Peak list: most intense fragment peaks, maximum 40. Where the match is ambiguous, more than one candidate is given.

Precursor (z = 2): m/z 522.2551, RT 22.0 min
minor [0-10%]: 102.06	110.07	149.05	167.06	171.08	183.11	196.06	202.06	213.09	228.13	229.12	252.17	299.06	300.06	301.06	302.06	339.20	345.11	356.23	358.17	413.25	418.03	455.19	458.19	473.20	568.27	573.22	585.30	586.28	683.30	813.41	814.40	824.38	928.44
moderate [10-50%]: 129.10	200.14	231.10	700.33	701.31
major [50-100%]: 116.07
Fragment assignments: 116.07 y1, 231.10 y2, 228.13 b2, 356.23 b3, 413.25 b4, 585.30 b6, 700.33 b7, 813.41 b8, 928.44 b9, 213.09 y2-H2O, 339.20 b3-NH3, 568.27 b6-NH3, 683.30 b7-NH3, 200.14 a2, 229.12 int(DL), 345.11 int(GGDD), 358.17 int(KGGD)
Interpretation: NLKGGDDLDP
P(correct): 0.98
Modified residues: none | Calculated mass: 1042.4931 Da | Precursor error: +2.4 ppm | Intensity explained: 63% | Cleavages seen: 7 of 9 | Protein: creatine kinase (C7ASM1) | Neutral mass: 1042.496 Da

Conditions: The biological source of the sample is Siniperca chuatsi. Recorded for this sample: material: fermented fish (Chouguiyu); treatment: spontaneous fermentation; time: 8 days fermentation; extract: peptide extract (0.01 M HCl, ethanol deproteinised). Was there a digestion step? No, the peptides were measured without protease treatment. Mass spectrometer Q Exactive HF, fragmentation HCD.